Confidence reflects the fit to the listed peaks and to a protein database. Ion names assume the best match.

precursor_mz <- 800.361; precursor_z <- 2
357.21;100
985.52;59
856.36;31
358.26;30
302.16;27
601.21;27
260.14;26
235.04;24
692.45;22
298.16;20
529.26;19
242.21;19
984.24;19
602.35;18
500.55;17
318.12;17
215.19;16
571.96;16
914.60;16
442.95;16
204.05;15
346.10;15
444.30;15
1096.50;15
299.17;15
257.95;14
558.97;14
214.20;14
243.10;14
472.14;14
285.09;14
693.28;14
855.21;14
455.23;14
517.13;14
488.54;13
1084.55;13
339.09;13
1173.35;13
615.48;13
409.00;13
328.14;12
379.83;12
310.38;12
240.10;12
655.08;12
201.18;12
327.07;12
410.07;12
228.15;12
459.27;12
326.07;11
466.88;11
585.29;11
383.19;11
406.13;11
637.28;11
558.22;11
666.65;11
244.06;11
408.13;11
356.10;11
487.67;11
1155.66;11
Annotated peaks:
* 242.21 = y2-H2O
* 260.14 = y2
* 302.16 = b2
* 357.21 = y3
* 358.26 = y3 13C
* 455.23 = y4-NH3
* 472.14 = y4
* 529.26 = y5
* 692.45 = y6
* 855.21 = y7
* 984.24 = y8
Peptide candidates:
#1 WDWQEYYGDPLK (secure, 99%)
Elemental formula: C77H98N16O22 | Theoretical neutral mass: 1598.7042 Da | Bond coverage: 8 of 11 | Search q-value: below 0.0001 | Source protein: Polyketide synthase PksN (pksN, O31782) | Location: 4116-4127 | Neutral mass: 1598.707 Da | Residues the ladder does not order: W1-D2, W3-Q4, L11-K12

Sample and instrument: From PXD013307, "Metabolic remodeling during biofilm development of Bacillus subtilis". Origin (species): Bacillus subtilis subsp. subtilis NCIB 3610 = ATCC 6051 = DSM 10. Sample conditions: strain: NCIB 3610; material: pellicle biofilm cells; time: 28 h. Digestion: trypsin. The spectra were recorded with HCD fragmentation. Fragment masses are of low resolution, good to about 0.5 m/z.